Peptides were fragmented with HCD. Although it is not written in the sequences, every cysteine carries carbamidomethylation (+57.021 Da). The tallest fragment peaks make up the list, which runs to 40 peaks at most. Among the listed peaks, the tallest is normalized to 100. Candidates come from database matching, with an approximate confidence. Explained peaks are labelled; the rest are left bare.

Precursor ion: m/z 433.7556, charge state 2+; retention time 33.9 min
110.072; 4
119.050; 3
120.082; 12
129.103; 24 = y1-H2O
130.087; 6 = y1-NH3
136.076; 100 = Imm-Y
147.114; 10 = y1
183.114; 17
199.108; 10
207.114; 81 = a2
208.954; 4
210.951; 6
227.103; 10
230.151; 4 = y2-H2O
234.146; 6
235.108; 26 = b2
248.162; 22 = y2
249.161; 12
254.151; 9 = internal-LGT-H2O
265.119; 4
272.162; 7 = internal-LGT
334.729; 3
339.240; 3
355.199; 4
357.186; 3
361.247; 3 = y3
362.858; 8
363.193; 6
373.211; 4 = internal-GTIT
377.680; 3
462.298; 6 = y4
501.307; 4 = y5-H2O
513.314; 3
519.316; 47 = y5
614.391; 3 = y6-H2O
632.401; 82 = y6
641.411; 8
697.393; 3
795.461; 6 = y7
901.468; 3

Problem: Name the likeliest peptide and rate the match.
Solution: AYLGTITK 99%

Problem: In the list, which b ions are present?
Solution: b2.

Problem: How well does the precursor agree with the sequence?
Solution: The theoretical m/z is 433.7527, which gives an error of +6.6 ppm.

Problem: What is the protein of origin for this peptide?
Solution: COP9 signalosome complex subunit 6 (COPS6, Q7L5N1), residues 290 to 297.